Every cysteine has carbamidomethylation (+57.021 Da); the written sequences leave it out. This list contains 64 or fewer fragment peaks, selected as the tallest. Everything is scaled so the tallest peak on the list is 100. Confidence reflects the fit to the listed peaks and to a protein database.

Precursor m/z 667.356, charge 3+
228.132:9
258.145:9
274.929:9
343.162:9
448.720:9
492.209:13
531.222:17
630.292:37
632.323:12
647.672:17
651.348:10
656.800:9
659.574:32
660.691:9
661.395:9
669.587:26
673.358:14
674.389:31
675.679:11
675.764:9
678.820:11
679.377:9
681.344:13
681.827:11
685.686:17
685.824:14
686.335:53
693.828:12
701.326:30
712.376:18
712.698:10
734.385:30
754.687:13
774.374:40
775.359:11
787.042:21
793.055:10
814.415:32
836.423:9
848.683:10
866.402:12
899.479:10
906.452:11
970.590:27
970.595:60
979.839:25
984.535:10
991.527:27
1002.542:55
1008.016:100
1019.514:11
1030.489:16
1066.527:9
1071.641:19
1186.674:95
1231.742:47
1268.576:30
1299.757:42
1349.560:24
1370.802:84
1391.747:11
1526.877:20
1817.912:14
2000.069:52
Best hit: DINMGVAIDTPSGLTVAVVK, 90%
Modified residues: none
Elemental formula: C87H150N22O29S
Bonds covered: 8 of 19
Neutral mass: 1999.046 Da
Stretches of unproven order: D1-N3, P11-K20
Ions assigned: 258.145 -> SGL internal, 343.162 -> b(3), 531.222 -> b(5), 630.292 -> b(6), 701.326 -> b(7), 814.415 -> b(8), 970.595 -> y(10), 1030.489 -> b(10), 1071.641 -> y(11), 1186.674 -> y(12), 1299.757 -> y(13), 1370.802 -> y(14), 1526.877 -> y(16), 2000.069 -> precursor

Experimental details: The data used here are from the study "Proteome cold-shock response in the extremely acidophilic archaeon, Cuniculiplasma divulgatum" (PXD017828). Sample source (organism): Cuniculiplasma divulgatum. The study asks how the acidophilic archaeon Cuniculiplasma divulgatum responds to a short cold shock. Triplicate exponential cultures grown at 37 °C were split; one half was placed at 0 °C for 3 h while the other half stayed at 37 °C, and intracellular proteomes were compared by label-free quantification. Sample conditions: strain: S5 (JCM 30642T); material: cells; medium: modified DSMZ medium 88. enzyme=trypsin.